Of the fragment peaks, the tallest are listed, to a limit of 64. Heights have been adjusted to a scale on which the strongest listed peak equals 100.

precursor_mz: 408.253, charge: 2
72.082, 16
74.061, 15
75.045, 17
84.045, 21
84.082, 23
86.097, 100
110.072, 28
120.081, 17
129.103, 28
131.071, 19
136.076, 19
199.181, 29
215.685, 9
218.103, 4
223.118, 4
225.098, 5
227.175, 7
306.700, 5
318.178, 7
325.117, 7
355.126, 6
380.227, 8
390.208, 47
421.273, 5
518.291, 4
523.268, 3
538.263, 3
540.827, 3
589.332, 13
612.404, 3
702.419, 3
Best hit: LIASIGNK - highly likely
Formula: C36H66N10O11; Monoisotopic mass: 814.4913 Da; Share of listed intensity explained: 45%; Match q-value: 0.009; Protein: Splicing factor 3B subunit 3, putative (PF3D7_1234800, Q8I574); Location: 1072-1079; Species: Plasmodium falciparum; Order not shown by the fragments: S4-I5, G6-K8
Peak identities: 86.097 -> imm. L/I | 199.181 -> a2 | 129.103 -> y1-H2O | 84.082 -> imm. K-NH3 | 589.332 -> y6 | 227.175 -> b2 | 318.178 -> y3 | 518.291 -> y5 | 702.419 -> y7

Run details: Sample source (organism): Plasmodium falciparum 3D7. Experimental condition: strain: 3D7. enzyme=trypsin. Note that the data were acquired on Q Exactive HF-X with HCD fragmentation.